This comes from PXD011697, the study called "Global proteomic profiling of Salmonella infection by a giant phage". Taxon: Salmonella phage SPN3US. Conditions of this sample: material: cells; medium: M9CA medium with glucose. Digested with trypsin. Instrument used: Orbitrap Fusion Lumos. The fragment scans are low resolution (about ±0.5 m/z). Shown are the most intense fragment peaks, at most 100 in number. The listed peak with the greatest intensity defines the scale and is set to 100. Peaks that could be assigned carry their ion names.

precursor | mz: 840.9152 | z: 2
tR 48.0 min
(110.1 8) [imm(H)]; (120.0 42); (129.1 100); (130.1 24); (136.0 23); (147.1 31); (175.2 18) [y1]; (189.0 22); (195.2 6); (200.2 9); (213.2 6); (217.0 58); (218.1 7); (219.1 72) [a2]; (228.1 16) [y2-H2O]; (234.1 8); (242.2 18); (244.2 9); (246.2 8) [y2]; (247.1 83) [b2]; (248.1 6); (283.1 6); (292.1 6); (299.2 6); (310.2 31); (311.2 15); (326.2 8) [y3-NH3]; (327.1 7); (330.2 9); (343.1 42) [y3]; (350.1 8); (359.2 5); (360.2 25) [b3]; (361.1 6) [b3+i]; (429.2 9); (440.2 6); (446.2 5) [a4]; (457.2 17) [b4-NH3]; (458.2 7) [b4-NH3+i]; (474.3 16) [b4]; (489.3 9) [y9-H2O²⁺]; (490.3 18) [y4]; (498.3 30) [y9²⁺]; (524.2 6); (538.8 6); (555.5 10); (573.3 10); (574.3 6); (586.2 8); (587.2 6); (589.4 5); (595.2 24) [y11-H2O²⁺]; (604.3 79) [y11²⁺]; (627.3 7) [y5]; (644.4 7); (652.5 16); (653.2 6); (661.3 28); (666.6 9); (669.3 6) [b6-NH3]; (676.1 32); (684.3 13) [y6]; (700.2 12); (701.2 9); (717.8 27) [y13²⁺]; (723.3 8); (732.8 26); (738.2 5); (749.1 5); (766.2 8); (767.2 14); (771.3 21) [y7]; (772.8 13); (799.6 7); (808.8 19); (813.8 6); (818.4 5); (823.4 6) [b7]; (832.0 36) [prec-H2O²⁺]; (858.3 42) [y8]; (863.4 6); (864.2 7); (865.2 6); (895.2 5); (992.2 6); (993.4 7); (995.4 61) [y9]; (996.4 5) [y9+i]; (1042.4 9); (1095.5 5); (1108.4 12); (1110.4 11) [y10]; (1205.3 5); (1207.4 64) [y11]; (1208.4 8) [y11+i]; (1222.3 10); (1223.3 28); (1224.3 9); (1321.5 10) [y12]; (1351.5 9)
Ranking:
1. FVLNPDHSSGHFPAR - 99%
Mass error: -0.6 ppm; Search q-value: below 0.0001; Neutral mass: 1679.816 Da; Order not fixed by the main ion series: F1-V2